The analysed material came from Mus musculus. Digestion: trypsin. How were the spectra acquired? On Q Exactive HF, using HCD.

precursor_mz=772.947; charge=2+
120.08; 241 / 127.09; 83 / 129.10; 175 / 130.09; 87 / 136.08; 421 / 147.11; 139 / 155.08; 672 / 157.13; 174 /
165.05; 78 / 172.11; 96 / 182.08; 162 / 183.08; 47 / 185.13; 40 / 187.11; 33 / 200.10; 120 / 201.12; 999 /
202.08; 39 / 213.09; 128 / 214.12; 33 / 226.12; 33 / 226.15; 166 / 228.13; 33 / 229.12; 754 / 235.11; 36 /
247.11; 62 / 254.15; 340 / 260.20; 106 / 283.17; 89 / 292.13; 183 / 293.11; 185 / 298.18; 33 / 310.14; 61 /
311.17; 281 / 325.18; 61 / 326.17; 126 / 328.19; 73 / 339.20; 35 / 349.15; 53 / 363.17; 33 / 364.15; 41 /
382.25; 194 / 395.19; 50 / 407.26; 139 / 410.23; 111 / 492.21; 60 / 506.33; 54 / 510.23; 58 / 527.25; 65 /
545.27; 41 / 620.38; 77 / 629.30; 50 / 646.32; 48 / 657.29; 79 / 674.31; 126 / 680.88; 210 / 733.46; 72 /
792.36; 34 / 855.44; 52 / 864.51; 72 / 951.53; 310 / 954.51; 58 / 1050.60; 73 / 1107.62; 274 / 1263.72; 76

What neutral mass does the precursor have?
The calculation (m/z − 1.00728) × 2 returns 1543.879 Da.

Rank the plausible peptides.
1. ALPGVGVSMLNVFLK - 99%

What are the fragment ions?
* 147.11 = y1
* 260.20 = y2
* 407.26 = y3
* 506.33 = y4
* 620.38 = y5
* 733.46 = y6
* 951.53 = y8
* 1050.60 = y9
* 1107.62 = y10
* 1263.72 = y12
* 680.88 = y13++
* 185.13 = b2
* 339.20 = b4
* 129.10 = y1-H2O
* 130.09 = y1-NH3
* 157.13 = a2
* 214.12 = int(GVG)
* 254.15 = int(PGV)
* 311.17 = int(PGVG)
* 120.08 = Imm-F